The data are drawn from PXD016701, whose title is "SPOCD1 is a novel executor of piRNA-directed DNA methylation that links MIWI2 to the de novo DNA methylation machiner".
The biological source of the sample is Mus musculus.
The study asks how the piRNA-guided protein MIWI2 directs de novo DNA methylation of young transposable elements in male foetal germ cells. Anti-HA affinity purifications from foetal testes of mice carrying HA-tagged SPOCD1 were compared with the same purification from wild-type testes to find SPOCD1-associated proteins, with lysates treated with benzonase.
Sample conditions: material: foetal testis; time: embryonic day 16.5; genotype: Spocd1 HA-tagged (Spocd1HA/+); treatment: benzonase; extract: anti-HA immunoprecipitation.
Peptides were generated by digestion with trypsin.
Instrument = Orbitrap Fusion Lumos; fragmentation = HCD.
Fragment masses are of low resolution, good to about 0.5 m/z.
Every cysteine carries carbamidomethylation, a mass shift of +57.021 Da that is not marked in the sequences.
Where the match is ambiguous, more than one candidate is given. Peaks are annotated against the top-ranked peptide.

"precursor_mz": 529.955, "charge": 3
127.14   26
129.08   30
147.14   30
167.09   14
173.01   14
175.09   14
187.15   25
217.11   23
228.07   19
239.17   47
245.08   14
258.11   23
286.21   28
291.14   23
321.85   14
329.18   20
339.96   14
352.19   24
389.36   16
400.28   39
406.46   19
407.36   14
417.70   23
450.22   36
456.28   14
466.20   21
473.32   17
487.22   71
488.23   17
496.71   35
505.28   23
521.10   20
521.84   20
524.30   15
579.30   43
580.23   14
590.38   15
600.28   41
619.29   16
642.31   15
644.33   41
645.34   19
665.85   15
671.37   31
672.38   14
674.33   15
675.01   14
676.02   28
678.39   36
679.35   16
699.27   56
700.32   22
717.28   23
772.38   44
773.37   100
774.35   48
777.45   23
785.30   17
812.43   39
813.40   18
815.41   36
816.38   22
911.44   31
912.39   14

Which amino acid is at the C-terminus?
That is arginine (R).

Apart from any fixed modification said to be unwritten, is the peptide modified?
Modifications to report: none.

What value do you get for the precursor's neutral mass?
Subtract 1.00728 from the m/z and multiply the result by 3: 1586.843 Da.

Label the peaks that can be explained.
175.09 (y1), 329.18 (y3), 400.28 (y4), 450.22 (b8-H2O²⁺), 487.22 (y5), 488.23 (y5+i), 600.28 (y6), 671.37 (y7), 672.38 (y7+i), 674.33 (y13²⁺), 699.27 (b6-H2O), 717.28 (b6), 772.38 (y8)

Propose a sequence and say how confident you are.
LKCDTVVTAISAGPR
Confidence in the match: confident
Other contenders: -